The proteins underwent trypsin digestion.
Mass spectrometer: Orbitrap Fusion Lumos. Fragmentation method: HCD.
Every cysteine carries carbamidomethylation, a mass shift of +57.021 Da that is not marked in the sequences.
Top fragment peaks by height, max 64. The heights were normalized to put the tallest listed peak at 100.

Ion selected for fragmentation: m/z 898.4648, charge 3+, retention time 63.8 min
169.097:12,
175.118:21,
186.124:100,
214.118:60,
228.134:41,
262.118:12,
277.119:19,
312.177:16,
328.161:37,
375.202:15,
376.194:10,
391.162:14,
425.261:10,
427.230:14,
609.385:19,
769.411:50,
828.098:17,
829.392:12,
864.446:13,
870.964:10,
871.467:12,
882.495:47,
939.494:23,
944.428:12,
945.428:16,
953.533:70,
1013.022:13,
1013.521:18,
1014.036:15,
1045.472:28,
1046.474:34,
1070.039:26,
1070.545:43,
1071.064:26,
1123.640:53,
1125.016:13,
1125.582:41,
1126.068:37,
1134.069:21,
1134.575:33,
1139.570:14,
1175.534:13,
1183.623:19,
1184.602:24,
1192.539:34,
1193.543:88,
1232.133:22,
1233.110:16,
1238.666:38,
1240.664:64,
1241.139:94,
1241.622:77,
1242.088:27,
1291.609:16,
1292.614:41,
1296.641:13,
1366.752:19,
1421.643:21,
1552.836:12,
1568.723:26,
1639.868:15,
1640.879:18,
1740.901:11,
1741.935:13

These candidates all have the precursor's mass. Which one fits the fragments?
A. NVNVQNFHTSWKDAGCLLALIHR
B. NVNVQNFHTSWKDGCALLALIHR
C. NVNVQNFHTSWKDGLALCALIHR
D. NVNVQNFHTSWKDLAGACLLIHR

Best fit: C

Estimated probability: 99%
Fragment annotation: 175.118 is y1+, 186.124 is a2+, 214.118 is b2+, 262.118 is NF internal, 312.177 is y2+, 328.161 is b3+, 425.261 is y3+, 427.230 is b4+, 609.385 is y5+, 769.411 is y6+, 870.964 is y15++, 871.467 is y15++ isotope, 882.495 is y7+, 939.494 is y16++, 953.533 is y8+, 1013.022 is y17++, 1013.521 is y17++ isotope, 1070.039 is y18++, 1070.545 is y18++ isotope, 1123.640 is y10+, 1134.069 is y19++, 1134.575 is y19++ isotope, 1238.666 is y11+, 1366.752 is y12+, 1552.836 is y13+, 1639.868 is y14+, 1640.879 is y14+ isotope, 1740.901 is y15+
Further peaks fit a co-eluting peptide: INFEVFTDTTYESTK, 2+, precursor 897.93. Ions: 228.134 is b2+, 375.202 is b3+, 829.392 is y7+, 1045.472 is y9+, 1192.539 is y10+, 1291.609 is y11+